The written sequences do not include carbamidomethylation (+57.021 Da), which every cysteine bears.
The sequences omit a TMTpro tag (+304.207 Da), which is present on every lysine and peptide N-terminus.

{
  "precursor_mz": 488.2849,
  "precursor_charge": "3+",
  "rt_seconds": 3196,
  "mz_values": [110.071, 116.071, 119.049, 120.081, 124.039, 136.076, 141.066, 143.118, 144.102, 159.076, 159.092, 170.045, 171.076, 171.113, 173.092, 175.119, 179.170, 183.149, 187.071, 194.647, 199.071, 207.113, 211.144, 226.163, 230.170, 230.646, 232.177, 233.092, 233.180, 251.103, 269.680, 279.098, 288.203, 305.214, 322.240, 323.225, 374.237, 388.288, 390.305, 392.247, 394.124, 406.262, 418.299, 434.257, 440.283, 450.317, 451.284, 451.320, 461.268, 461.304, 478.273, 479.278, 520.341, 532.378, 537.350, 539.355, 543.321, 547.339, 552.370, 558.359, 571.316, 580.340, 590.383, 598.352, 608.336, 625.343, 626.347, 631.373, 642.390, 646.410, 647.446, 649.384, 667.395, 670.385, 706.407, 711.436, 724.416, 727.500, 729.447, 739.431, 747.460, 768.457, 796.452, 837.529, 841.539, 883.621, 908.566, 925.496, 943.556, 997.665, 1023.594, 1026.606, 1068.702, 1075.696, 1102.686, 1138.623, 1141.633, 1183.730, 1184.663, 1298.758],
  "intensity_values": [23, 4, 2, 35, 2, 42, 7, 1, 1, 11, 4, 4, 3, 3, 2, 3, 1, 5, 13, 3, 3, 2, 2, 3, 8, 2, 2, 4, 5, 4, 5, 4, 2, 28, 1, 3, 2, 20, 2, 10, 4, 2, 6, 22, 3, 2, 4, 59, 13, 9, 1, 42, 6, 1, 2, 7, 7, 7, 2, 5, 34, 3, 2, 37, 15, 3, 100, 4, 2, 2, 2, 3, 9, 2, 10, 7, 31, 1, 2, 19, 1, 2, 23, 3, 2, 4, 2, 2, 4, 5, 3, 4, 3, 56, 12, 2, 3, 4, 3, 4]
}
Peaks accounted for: 451.32 = y1 +K | 226.16 = y1^2 | 269.68 = y2^2 +S | 667.40 = y3 +E | 724.42 = y4 +G | 392.25 = b1 +S | 479.28 = b2 +S | 626.35 = b3 +F | 739.43 = b4 +L | 796.45 = b5 +G | 925.50 = b6 +E | 520.34 = y2-18 | 649.38 = y3-18 | 706.41 = y4-18 | 461.27 = b2-18 | 608.34 = b3-18 | 451.28 = a2 | 598.35 = a3 | 711.44 = a4 | 768.46 = a5 | 143.12 = int(LG-28) | 159.08 = int(GE-28) | 171.11 = int(LG) | 187.07 = int(GE) | 120.08 = F immonium | 305.21 = tag ion
Match: SSFLGESK
Probability correct: 99%
Precursor mass error: +0.3 ppm | Bond coverage: 7 of 7 | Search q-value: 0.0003 | Neutral mass: 1461.833 Da

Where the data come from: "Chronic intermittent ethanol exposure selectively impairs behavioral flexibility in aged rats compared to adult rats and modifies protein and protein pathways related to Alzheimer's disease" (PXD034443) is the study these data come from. Organism(s): Rattus norvegicus. Sample details: material: hippocampus; time: aged (70 weeks old at start); tmt mix: ethanol gavage and water gavage rats; fraction: 8. The proteins underwent trypsin digestion. Instrument for these spectra: Q Exactive HF.